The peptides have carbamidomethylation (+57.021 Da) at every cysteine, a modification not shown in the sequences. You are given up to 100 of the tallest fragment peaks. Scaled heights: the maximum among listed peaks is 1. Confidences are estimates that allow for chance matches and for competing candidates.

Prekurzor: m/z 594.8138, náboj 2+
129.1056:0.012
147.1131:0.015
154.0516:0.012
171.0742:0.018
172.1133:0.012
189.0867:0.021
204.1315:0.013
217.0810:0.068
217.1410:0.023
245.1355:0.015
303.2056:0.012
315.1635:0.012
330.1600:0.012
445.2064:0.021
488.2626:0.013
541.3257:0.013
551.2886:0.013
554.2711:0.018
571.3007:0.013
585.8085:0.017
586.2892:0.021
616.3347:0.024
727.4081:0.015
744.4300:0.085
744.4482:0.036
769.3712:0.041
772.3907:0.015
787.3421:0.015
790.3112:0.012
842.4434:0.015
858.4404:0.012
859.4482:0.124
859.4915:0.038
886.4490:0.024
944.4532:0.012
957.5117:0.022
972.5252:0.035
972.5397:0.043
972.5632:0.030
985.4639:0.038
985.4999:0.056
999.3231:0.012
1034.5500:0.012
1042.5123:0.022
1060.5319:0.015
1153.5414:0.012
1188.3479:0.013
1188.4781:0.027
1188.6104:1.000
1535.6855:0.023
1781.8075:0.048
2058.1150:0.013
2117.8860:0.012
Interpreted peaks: 147.1131 (y1 +K); 204.1315 (y2 +G); 303.2056 (y3 +V); 744.4300 (y7); 859.4482 (y8 +D); 972.5397 (y9 +I); 551.2886 (y10 2+ +E); 217.0810 (b2 +SE); 330.1600 (b3 +I); 787.3421 (b7); 985.4999 (b9 +VV); 1042.5123 (b10 +G); 727.4081 (y7-NH3); 842.4434 (y8-NH3); 189.0867 (a2); 585.8085 (prec-H2O 2+); 586.2892 (prec-NH3 2+); 1188.6104 (prec)
Interpretation: SEIDGERVVGK (prob. 0.99)
Calculated mass: 1187.6146 Da
Error: -1.3 ppm
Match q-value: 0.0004
Observed mass: 1187.613 Da
Order taken from the database: G5-R7

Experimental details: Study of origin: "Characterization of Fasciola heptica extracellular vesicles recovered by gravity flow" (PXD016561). Sample: Fasciola hepatica. Conditions of this sample: material: extracellular vesicles from excretory-secretory products; time: adult stage, 5 h culture; extract: gravity flow dialysis isolation. Cleavage enzyme: trypsin.